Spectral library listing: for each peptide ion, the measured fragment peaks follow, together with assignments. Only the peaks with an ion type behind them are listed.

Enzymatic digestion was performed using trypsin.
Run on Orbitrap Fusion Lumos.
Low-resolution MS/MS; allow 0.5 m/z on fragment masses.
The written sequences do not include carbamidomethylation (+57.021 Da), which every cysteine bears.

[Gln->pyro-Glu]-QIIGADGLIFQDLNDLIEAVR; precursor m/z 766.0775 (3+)
-----
pk 120.1 40 imm. F
pk 173.1 55 y3++
pk 175.1 52 y1
pk 197.3 22 a2
pk 310.2 19 a3
pk 338.3 58 b3
pk 345.2 47 y3
pk 395.2 100 b4
pk 396.2 25 b4 isotope
pk 466.3 27 b5
pk 474.3 88 y4
pk 587.3 75 y5
pk 588.3 25 y5 isotope
pk 638.3 67 b7
pk 639.4 25 b7 isotope
pk 700.4 46 y6
pk 701.4 21 y6 isotope
pk 751.4 32 b8
pk 815.5 46 y7
pk 929.5 87 y8
pk 930.6 37 y8 isotope
pk 1042.6 25 y9
pk 1157.6 30 y10
pk 1158.6 20 y10 isotope
pk 1285.6 18 y11
-----
Confidence: confident, 99%